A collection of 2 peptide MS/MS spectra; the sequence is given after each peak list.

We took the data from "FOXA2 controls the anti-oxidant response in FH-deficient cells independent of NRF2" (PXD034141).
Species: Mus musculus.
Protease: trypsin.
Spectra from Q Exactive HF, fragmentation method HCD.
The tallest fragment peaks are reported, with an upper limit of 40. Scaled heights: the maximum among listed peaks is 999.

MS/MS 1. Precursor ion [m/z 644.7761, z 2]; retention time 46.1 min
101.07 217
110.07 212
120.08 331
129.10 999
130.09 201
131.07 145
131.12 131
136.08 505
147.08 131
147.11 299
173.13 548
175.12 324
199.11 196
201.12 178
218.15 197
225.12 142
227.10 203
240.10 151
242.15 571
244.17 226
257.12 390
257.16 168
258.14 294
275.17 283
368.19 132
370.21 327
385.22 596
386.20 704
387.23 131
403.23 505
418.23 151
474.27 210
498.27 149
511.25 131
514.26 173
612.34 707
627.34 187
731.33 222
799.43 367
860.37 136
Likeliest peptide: (-17.03)-QGYPEGYYNSK
P(correct): 0.90
Modified residues: cyclisation to pyroglutamate on the N-terminus
Bond coverage: 4 of 10
Neutral mass: 1287.538 Da
Fragment matches:
mz,ion
101.07,Imm-Q
129.10,y1-H2O
130.09,y1-NH3
136.08,Imm-Y
147.11,y1
511.25,y4
731.33,y6
860.37,y7

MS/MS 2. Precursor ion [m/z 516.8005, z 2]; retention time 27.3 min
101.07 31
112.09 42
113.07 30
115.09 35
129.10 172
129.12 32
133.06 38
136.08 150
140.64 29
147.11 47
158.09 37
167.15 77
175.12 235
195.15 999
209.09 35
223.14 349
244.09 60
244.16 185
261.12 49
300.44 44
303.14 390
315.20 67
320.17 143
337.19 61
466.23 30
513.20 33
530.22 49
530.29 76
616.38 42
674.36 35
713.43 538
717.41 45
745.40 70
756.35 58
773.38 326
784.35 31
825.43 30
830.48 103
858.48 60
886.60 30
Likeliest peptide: YRPGTVALR
P(correct): 0.85
Next best: none of these [0.15]
Modified residues: none
Bond coverage: 5 of 8
Neutral mass: 1031.586 Da
Fragment matches:
mz,ion
112.09,Imm-R-NH3
136.08,Imm-Y
158.09,y1-NH3
175.12,y1
303.14,b2-NH3
320.17,b2
616.38,y6
674.36,b6
713.43,y7
745.40,b7
830.48,a8
858.48,b8